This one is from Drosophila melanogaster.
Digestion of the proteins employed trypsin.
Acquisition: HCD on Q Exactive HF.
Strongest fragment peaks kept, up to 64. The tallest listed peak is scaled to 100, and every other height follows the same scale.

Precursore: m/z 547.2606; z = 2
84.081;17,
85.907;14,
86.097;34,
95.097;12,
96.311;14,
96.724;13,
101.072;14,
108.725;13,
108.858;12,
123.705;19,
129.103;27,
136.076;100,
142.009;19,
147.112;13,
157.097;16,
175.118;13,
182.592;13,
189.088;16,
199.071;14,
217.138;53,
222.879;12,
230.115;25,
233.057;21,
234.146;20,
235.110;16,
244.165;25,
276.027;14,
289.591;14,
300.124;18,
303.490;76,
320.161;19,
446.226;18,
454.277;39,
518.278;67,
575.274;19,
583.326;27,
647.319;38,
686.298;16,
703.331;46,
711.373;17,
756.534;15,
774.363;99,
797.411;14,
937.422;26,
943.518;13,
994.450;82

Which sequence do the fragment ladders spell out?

The precursor is at m/z 547.2606, its charge is 2+, and its neutral mass is 1092.507 Da.

For the y series, read from the C-terminus and start from water plus a proton (19.018):
y1 147.112: +128.094 = K
y2 244.165: +97.053 = P
y4 446.226: +202.061 = a mass that would fit A + M, or C + V, or D + S
y5 575.274: +129.048 = E
y6 703.331: +128.057 = Q
y7 774.363: +71.032 = A
y8 937.422: +163.059 = Y
y9 994.450: +57.028 = G
How far from the last y ion to MH+? 99.06 = V

b ladder, starting at 1.007 for a proton, read from the N-terminus:
b? 157.097: +156.090 = a mass that would fit R, or G + V
b? 320.161: +163.064 = Y

What the steps support is VGYAQE[202.061]PK; they leave the rest open.

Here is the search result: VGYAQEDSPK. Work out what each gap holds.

202.061 = DS (calculated 202.059)
Calculated mass 1092.509 Da; observed 1092.507 Da.

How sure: very high
Assigned peaks: 136.076 is imm(Y) | 774.363 is y7+ | 994.450 is y9+ | 703.331 is y6+ | 129.103 is a2+ | 937.422 is y8+ | 244.165 is y2+ | 320.161 is b3+ | 575.274 is y5+ | 446.226 is y4+ | 84.081 is imm(K-NH3) | 157.097 is b2+ | 686.298 is y6-NH3+ | 235.110 is internal YA | 101.072 is imm(Q) | 147.112 is y1+